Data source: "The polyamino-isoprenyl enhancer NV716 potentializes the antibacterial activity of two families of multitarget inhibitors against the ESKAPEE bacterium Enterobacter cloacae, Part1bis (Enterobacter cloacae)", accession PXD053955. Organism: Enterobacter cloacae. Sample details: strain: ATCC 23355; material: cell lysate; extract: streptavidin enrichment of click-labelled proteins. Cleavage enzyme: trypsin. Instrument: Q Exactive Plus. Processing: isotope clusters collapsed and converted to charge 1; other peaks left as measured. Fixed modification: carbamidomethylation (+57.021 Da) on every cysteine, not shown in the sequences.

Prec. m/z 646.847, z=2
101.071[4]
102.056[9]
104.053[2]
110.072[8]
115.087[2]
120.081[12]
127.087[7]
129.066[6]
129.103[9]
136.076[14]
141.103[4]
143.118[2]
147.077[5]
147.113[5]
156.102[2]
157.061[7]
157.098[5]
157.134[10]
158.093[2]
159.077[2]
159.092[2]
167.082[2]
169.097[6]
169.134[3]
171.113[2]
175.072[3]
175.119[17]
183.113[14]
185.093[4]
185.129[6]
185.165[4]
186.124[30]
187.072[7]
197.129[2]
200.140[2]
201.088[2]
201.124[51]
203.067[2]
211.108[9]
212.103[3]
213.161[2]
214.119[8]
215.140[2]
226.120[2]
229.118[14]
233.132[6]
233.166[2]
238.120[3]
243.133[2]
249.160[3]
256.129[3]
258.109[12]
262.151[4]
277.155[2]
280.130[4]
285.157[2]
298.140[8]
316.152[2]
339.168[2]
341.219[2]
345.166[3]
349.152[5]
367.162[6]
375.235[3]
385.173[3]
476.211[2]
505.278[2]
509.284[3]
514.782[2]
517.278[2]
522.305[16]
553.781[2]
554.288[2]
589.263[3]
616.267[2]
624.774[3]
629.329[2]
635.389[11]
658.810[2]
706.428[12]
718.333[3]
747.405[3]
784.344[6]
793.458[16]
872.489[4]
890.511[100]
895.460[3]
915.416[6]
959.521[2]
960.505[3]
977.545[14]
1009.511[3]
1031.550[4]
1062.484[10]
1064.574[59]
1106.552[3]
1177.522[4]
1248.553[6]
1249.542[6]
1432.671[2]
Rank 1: EVSSPSAIFLSR (0.99)
Modified residues: none
Calculated monoisotopic mass: 1291.6772 Da
Explained intensity: 58%
Cleavages seen: 10 of 11
Taxon: Enterobacter cloacae
Order not fixed by the main ion series: E1-V2
Peak labels:
mz,ion
102.056,a1
120.081,F immonium
147.077,SS-CO internal
157.061,SS-H2O internal
157.098,SP-CO internal
157.134,AI-CO internal
158.093,y1-NH3
159.077,SA internal
167.082,SP-H2O internal
175.072,SS internal
175.119,y1
185.093,SP internal
185.129,AI internal
201.124,a2
211.108,b2-H2O
229.118,b2
238.120,PSA-H2O internal
256.129,PSA internal
262.151,y2
298.140,b3-H2O
316.152,b3
375.235,y3
385.173,b4-H2O
505.278,y4-NH3
522.305,y4
635.389,y5
706.428,y6
793.458,y7
890.511,y8
977.545,y9
1031.550,b10
1064.574,y10